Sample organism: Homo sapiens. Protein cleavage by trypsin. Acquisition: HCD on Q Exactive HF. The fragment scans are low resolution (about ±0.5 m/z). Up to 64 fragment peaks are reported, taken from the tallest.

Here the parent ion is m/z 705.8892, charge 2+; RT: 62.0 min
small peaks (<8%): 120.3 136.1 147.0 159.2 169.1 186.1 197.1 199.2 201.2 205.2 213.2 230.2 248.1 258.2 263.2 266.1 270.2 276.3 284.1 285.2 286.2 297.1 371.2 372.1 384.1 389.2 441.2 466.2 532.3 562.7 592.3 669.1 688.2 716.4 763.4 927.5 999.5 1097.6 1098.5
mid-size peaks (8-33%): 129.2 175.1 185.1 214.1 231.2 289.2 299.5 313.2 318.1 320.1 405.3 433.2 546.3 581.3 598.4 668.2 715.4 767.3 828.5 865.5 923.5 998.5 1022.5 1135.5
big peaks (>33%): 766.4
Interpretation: LDFGLVPAPPAGTR [98%]
Formula: C65H103N17O18
Calculated mass: 1409.7667 Da
Share of listed intensity explained: 37%
Protein's organism: Homo sapiens
Cleavage: one end was not made by the enzyme
Order not shown by the fragments: L1-G4, P7-A8, P9-G12
Peak identities: 175.1 (y1), 201.2 (a2), 258.2 (y2-H2O), 276.3 (y2), 405.3 (a4), 433.2 (b4), 546.3 (b5), 581.3 (y6-NH3), 598.4 (y6), 766.4 (y8), 767.3 (y8 M+1), 865.5 (y9), 1135.5 (b12)